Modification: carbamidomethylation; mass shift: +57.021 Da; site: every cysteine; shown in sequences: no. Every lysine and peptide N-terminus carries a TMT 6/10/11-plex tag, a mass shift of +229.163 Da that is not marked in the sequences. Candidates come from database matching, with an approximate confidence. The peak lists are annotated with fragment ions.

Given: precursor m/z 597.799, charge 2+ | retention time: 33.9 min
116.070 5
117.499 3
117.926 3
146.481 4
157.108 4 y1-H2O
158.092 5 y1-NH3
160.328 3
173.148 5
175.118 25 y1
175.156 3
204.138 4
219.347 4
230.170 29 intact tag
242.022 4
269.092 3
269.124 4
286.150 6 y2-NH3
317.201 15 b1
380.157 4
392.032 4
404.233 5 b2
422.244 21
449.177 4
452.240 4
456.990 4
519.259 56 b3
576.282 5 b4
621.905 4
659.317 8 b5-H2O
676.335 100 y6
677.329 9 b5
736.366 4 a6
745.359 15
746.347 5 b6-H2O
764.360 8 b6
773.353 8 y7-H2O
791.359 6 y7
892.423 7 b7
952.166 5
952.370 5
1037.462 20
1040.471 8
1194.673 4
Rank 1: SSN[+0.9840]GTSQQR (99%)
Elemental formula: C43[13C]4H80N15[15N]O20
Bond coverage: 8 of 8
Species: Chlamydomonas reinhardtii

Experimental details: This sample is of Chlamydomonas reinhardtii origin. Sample details: method: TMT 6-plex, Q Exactive Plus. Enzyme: trypsin. Acquired with HCD fragmentation.